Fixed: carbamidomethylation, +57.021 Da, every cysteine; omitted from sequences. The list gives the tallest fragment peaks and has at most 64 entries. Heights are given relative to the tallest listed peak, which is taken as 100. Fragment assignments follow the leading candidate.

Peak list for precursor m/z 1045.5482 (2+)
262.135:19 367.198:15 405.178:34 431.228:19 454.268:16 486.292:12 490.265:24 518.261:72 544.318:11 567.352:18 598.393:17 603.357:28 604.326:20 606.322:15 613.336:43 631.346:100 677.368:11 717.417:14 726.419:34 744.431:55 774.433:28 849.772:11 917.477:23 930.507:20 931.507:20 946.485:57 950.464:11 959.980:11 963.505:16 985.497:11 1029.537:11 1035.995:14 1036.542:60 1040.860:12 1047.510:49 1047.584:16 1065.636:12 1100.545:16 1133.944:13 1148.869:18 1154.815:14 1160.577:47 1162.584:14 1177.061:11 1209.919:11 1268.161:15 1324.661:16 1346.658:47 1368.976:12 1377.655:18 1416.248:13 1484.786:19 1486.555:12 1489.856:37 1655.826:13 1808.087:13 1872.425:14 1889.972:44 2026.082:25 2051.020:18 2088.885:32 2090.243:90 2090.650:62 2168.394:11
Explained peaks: 262.14 -> y2; 405.18 -> b4; 431.23 -> internal LGM(+15.99)I; 454.27 -> b5-CH4SO; 490.27 -> a5; 518.26 -> b5; 567.35 -> b6-CH4SO; 604.33 -> y5; 613.34 -> b6-H2O; 631.35 -> b6; 717.42 -> y6; 726.42 -> b7-H2O; 744.43 -> b7; 774.43 -> y7; 930.51 -> b8; 931.51 -> b8 13C; 946.49 -> y9; 1036.54 -> precursor-H2O 2+; 1160.58 -> y11; 1346.66 -> y12; 1889.97 -> y17
Peptide: SLGM(+15.99)ILLWDVDGGLTQIDK
Est. probability: 0.99
Runners-up: none found
Modified residues: oxidation on M4 | Elemental formula: C93H152N22O30S | Error: +2.5 ppm | Share of listed intensity explained: 49% | Backbone bonds with an ion: 11 of 18 | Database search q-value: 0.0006 | Species: Mus musculus | Neutral mass: 2089.082 Da

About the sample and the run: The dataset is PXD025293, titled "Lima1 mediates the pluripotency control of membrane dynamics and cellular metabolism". The sample was taken from Mus musculus. Experimental condition: treatment: proximity-dependent biotinylation of Lima1 interactors; extract: anti-biotin antibody enrichment of biotinylated peptides. Proteolysis: trypsin. Instrument = timsTOF Pro. Multiply charged fragments may be listed at their singly charged m/z, since the data were charge-deconvoluted.